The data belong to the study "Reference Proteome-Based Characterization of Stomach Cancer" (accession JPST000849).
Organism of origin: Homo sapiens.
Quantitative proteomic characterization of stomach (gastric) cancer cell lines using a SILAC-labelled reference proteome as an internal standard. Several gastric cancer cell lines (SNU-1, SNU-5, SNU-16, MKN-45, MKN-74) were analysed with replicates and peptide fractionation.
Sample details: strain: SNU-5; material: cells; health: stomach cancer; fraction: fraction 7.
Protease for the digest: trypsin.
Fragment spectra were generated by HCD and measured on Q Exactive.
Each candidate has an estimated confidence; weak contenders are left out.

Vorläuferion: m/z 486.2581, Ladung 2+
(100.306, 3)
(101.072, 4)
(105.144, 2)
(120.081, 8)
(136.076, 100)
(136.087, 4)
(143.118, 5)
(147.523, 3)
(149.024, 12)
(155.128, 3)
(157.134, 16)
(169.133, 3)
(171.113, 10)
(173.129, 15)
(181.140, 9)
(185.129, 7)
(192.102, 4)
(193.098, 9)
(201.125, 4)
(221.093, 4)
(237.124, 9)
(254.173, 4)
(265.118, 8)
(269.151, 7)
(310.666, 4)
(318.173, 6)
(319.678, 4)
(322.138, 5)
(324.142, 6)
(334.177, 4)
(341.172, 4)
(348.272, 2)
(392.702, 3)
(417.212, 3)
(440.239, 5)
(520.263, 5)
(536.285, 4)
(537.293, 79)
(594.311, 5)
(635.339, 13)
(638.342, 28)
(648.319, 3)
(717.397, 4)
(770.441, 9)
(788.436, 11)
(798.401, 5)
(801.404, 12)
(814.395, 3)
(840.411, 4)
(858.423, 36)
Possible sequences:
* LGYTPVC[+57.0215]R[+6.0201], 99%
Theoretical neutral mass: 970.5002 Da; Matched intensity: 69%; Backbone bonds with an ion: 7 of 7; Protein: Platelet-activating factor acetylhydrolase IB subunit alpha1 (PAFAH1B3, Q15102)
Fragment ions:
(100.306, 3) "?"
(101.072, 4) "?"
(105.144, 2) "?"
(120.081, 8) "?"
(136.076, 100) "imm Y"
(136.087, 4) "?"
(143.118, 5) "a2"
(147.523, 3) "?"
(149.024, 12) "?"
(155.128, 3) "?"
(157.134, 16) "?"
(169.133, 3) "?"
(171.113, 10) "b2"
(173.129, 15) "?"
(181.140, 9) "y1"
(185.129, 7) "?"
(192.102, 4) "?"
(193.098, 9) "internal GY-CO"
(201.125, 4) "?"
(221.093, 4) "internal GY"
(237.124, 9) "internal YT-CO"
(254.173, 4) "?"
(265.118, 8) "internal YT"
(269.151, 7) "y4^2+"
(310.666, 4) "y5-H2O^2+"
(318.173, 6) "?"
(319.678, 4) "y5^2+"
(322.138, 5) "internal GYT"
(324.142, 6) "y2-NH3"
(334.177, 4) "b3"
(341.172, 4) "y2"
(348.272, 2) "?"
(392.702, 3) "?"
(417.212, 3) "b4-H2O"
(440.239, 5) "y3"
(520.263, 5) "y4-NH3"
(536.285, 4) "?"
(537.293, 79) "y4"
(594.311, 5) "?"
(635.339, 13) "?"
(638.342, 28) "y5"
(648.319, 3) "?"
(717.397, 4) "?"
(770.441, 9) "?"
(788.436, 11) "?"
(798.401, 5) "?"
(801.404, 12) "y6"
(814.395, 3) "?"
(840.411, 4) "y7-H2O"
(858.423, 36) "y7"